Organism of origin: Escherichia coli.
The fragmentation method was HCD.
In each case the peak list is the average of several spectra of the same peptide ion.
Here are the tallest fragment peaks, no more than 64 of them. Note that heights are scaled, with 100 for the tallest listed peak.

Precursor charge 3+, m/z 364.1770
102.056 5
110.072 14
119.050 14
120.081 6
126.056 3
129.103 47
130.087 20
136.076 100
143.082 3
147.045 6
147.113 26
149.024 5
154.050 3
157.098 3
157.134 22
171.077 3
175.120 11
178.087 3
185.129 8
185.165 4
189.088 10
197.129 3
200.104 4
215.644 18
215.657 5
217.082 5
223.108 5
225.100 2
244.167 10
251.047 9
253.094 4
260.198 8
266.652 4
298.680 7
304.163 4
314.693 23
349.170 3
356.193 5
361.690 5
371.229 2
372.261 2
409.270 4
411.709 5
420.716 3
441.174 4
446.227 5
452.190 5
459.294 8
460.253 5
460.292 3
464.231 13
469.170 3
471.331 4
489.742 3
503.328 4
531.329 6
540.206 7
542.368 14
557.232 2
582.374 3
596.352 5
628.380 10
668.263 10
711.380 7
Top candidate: YSEDHAQIK
Confidence in the match: 99%
Other contenders: none found
Intensity explained: 51%
Source protein: Malate:quinone oxidoreductase (mqo, P33940)
Peak assignments: 147.113 = y_1, 260.198 = y_2, 459.294 = y_4, 596.352 = y_5, 298.680 = y_5(2+), 711.380 = y_6, 356.193 = y_6(2+), 420.716 = y_7(2+), 464.231 = y_8(2+), 129.103 = y_1-H2O, 130.087 = y_1-NH3, 371.229 = y_3-NH3, 411.709 = y_7-H2O(2+), 223.108 = a_2, 452.190 = DHAQ internal, 469.170 = SEDH internal, 102.056 = Imm-E, 110.072 = Imm-H, 136.076 = Imm-Y, 460.292 = y_4 M+1